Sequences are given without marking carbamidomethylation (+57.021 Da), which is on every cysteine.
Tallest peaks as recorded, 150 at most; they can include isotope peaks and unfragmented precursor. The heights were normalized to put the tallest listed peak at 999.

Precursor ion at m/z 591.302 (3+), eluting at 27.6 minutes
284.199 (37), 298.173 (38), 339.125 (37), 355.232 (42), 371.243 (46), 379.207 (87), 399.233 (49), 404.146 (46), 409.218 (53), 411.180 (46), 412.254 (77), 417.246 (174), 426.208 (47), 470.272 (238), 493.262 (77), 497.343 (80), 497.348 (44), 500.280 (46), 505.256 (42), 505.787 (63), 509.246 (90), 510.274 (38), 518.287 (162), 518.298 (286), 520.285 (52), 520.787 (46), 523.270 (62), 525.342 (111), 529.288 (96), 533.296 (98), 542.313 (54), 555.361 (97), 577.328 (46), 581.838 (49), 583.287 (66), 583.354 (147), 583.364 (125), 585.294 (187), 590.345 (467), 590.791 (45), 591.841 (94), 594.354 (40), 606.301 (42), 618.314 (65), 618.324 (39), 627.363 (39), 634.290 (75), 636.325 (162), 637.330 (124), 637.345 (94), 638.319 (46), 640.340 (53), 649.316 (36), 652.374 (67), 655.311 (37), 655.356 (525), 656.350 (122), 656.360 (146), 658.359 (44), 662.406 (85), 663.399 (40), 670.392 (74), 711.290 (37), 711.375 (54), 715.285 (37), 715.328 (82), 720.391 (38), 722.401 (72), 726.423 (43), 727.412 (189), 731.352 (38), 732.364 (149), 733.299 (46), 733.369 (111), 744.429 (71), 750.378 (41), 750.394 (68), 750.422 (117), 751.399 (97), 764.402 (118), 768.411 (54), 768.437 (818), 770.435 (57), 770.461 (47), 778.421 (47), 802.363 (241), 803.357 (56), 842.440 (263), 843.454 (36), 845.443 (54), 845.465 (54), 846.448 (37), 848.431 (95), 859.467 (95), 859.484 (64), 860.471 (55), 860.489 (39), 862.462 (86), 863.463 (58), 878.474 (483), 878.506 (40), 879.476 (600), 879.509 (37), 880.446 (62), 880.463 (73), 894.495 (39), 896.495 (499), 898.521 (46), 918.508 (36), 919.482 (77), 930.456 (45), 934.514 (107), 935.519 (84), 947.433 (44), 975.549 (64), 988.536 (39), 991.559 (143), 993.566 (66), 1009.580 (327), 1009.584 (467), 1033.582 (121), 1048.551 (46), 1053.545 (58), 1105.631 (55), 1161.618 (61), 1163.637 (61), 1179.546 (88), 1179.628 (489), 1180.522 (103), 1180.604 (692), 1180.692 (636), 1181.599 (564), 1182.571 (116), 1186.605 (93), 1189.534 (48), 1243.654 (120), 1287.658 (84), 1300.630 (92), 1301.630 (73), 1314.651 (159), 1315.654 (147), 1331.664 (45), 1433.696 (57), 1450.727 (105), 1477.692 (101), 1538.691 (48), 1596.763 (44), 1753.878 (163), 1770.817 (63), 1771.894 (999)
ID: RIEAISGDKSEEYFK [probable]
PTMs: none | Formula: C78H122N20O27 | Bond coverage: 9 of 14 | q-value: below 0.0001 | Protein match: Alanine--tRNA ligase (alaS, A0A3M7TJX7) | Protein's organism: Chryseobacterium nematophagum | Precursor neutral mass: 1770.884 Da | Residues whose order the peaks leave open: R1-E3, E12-K15
Peak annotations: 1771.894 -> parent; 842.440 -> b(8); 802.363 -> y(6); 470.272 -> b(4); 727.412 -> b(7); 585.294 -> parent-H2O^3; 583.354 -> b(5); 555.361 -> a(5); 529.288 -> b(10)^2; 1186.605 -> b(11); 715.328 -> y(5); 670.392 -> b(6); 652.374 -> b(6)-H2O; 520.285 -> b(10)-H2O^2; 399.233 -> b(3); 1189.534 -> y(10); 371.243 -> a(3); 520.787 -> b(10)-H2O^2 iso1; 930.456 -> y(7); 731.352 -> b(13)-NH3^2; 649.316 -> b(12)-H2O^2
Likely interfering peptide: GIIQIHTGNVK/2 at m/z 590.35, with 284.199 -> b(3); 412.254 -> b(4); 417.246 -> y(4); 525.342 -> b(5); 655.356 -> y(6); 768.437 -> y(7); 896.495 -> y(8); 934.514 -> b(9); 1009.580 -> y(9); 1033.582 -> b(10)

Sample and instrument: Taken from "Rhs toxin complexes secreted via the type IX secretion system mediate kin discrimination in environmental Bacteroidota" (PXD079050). Material from Chryseobacterium nematophagum was analysed. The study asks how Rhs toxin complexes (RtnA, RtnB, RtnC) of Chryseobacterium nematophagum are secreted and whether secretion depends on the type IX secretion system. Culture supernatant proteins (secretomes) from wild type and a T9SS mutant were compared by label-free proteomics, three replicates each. The sample: material: culture supernatant (secreted proteins); time: overnight culture; extract: TCA precipitation. Protease used: trypsin. For these measurements the instrument was timsTOF HT.